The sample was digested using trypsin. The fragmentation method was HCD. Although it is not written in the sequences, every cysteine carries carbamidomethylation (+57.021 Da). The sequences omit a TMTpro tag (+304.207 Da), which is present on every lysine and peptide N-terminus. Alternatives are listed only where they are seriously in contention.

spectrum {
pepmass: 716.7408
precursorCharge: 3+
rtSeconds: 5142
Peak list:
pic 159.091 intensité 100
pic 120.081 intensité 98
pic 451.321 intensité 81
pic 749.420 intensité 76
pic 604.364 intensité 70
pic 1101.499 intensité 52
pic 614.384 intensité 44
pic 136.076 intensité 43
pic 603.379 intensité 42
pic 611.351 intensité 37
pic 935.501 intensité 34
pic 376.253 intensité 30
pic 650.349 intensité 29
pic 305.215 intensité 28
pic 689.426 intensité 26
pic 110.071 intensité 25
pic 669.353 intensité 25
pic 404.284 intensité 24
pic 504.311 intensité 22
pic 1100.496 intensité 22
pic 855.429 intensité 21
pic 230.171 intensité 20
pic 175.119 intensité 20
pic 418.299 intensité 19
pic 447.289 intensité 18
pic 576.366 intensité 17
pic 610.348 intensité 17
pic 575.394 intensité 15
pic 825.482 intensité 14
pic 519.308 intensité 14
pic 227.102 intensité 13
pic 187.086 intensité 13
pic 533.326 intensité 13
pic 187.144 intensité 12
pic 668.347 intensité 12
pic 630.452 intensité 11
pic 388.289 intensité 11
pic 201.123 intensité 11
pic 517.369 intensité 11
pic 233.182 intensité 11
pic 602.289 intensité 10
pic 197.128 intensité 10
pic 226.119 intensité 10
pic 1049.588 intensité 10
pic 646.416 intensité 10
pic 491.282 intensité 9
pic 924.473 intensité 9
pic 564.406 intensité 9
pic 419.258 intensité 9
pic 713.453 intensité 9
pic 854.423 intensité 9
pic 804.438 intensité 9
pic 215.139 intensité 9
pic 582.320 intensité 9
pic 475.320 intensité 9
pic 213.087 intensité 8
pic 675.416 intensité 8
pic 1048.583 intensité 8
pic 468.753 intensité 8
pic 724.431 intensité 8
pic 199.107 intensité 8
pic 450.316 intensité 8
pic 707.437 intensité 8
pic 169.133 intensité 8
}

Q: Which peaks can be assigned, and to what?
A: 451.321 is y(1), 614.384 is y(2), 713.453 is y(3), 404.284 is b(1), 519.308 is b(2), 650.349 is b(3), 749.420 is b(4), 935.501 is b(5), 1048.583 is b(6), 136.076 is imm(Y), 159.091 is imm(W), 305.215 is intact tag, 1049.588 is b(6) isotope

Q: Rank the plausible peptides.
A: VDMVWIVGGSSVYK
Certainty: 99%
Could also be: none

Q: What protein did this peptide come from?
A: Dihydrofolate reductase (DHFR, P00374), residues 110 to 123.